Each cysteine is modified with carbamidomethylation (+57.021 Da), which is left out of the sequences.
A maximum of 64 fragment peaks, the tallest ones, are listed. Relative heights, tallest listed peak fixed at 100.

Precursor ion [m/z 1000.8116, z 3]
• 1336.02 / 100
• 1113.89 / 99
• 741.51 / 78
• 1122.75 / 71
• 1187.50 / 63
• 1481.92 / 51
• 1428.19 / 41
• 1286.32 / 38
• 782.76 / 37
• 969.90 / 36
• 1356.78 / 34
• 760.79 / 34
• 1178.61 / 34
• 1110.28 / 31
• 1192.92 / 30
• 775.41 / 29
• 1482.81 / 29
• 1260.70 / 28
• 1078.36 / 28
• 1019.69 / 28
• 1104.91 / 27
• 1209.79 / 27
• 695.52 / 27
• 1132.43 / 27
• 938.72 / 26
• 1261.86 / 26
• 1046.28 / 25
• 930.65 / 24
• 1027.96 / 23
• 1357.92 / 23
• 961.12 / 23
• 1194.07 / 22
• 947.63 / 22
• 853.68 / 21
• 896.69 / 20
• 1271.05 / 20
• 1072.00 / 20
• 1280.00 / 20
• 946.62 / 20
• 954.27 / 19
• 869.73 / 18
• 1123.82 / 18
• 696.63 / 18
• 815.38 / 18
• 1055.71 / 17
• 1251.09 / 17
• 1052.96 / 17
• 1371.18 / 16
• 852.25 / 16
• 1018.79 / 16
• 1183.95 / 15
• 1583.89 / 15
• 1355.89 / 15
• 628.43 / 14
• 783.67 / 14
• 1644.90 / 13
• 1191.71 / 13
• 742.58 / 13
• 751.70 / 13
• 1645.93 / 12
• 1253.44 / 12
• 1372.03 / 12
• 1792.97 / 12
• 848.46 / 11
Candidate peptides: unidentified

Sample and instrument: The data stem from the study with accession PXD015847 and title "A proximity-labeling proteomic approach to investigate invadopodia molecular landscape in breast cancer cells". Sample organism: Homo sapiens. Recorded for this sample: strain: MDA-MB-231; material: cells; extract: avidin pulldown of biotinylated proteins. Proteins were proteolysed with trypsin. Instrument | LTQ Orbitrap Velos. Fragments were measured at unit resolution, so match them within 0.5 m/z.